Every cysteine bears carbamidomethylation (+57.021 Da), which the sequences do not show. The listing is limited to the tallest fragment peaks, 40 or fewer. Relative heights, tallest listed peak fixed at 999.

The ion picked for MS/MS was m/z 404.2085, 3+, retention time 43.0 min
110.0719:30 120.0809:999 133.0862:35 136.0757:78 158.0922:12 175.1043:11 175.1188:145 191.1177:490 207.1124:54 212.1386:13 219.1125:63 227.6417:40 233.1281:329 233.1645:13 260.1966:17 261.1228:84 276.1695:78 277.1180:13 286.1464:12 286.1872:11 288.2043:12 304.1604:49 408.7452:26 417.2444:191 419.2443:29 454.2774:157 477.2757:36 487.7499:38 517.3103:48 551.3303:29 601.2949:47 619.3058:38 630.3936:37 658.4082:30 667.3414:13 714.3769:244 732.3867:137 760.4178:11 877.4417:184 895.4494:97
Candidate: AFPYLSDLER
Reliability: high, 99%
Mods: none; Molecular formula: C56H83N13O17; Bond coverage: 7 of 9; Protein match: Zinc finger protein 524 (ZNF524, Q96C55); Residues: 122-131; Taxon: Homo sapiens; Observed mass: 1209.604 Da; Order not shown by the fragments: A1-F2, S6-D7
Ion assignments:
  175.1188 y1 +R
  304.1604 y2 +E
  417.2444 y3 +L
  619.3058 y5 +SD
  732.3867 y6 +L
  895.4494 y7 +Y
  219.1125 b2 +AF
  158.0922 y1-NH3
  601.2949 y5-H2O
  714.3769 y6-H2O
  877.4417 y7-H2O
  487.7499 y8-H2O++
  191.1177 a2
  233.1281 int. PY-CO
  261.1228 int. PY
  120.0809 F immonium
  136.0757 Y immonium

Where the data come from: Sample: Homo sapiens. Proteolysis was carried out with trypsin. Fragmentation mode: HCD.